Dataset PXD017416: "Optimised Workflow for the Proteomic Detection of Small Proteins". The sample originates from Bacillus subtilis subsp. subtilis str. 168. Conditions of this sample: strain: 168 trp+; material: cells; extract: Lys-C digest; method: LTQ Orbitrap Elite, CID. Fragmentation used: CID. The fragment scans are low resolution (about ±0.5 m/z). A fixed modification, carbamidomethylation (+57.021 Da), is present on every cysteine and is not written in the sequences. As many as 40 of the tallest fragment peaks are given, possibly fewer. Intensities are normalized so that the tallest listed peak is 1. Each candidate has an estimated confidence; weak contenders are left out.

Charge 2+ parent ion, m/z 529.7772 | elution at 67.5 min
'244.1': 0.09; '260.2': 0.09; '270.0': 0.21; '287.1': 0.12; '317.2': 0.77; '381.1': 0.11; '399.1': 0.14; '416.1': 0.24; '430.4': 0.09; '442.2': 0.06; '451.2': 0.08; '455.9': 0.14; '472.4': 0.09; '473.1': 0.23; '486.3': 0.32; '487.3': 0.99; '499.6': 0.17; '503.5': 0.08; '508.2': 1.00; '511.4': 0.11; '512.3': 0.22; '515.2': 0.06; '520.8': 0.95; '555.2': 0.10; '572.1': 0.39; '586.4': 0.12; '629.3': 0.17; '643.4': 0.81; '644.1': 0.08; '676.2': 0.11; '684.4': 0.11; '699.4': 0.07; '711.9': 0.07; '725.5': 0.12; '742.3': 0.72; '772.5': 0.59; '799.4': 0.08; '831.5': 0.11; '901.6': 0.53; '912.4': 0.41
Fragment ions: 260.2 y2+; 317.2 y3+; 430.4 y4+; 487.3 y5+; 244.1 y5++; 586.4 y6+; 643.4 y7+; 772.5 y8+; 901.6 y9+; 451.2 y9++; 287.1 b2+; 416.1 b3+; 473.1 b4+; 572.1 b5+; 629.3 b6+; 742.3 b7+; 799.4 b8+; 912.4 b9+; 442.2 y9-H2O++; 270.0 b2-NH3+; 399.1 b3-NH3+; 555.2 b5-NH3+; 520.8 precursor-H2O++
Interpretation: [+43.0058]-NEEGVGIGIK, leaning
Observed mass: 1057.540 Da